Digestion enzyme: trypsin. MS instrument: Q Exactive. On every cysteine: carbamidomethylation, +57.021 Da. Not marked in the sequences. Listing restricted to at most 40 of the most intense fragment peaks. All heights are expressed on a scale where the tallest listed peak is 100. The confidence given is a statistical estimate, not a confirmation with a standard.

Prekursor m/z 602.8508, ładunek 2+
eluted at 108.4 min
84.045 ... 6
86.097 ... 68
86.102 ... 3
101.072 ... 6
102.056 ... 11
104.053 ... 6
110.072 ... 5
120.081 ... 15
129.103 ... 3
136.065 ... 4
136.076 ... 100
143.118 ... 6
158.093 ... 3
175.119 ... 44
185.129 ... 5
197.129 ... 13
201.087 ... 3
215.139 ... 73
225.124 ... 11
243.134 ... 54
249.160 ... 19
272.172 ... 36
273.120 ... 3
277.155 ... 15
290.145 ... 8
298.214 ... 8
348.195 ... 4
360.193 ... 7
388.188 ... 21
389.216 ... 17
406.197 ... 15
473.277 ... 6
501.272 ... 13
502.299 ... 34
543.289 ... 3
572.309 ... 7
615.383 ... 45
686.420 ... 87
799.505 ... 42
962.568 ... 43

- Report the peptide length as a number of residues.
  The peptide has 10 residues.

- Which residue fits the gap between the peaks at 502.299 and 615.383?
  Between the peaks lies a gap of 113.084, matching leucine or isoleucine (L/I), for which the residue mass is 113.084.

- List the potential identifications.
  ELYLALLVDR (very high, 99%)

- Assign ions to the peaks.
  84.045 Imm-E-H2O, 86.097 Imm-L/I, 102.056 a1, 136.076 Imm-Y, 158.093 y1-NH3, 175.119 y1, 185.129 int LA, 215.139 a2, 225.124 b2-H2O, 243.134 b2, 249.160 int LY-CO, 273.120 y2-NH3, 277.155 int LY, 290.145 y2, 298.214 int LAL, 348.195 int YLA, 388.188 b3-H2O, 389.216 y3, 406.197 b3, 473.277 y8-NH3++, 501.272 b4-H2O, 502.299 y4, 572.309 b5-H2O, 615.383 y5, 686.420 y6, 799.505 y7, 962.568 y8

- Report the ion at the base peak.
  m/z 136.076 = Imm-Y; the immonium ion of tyrosine.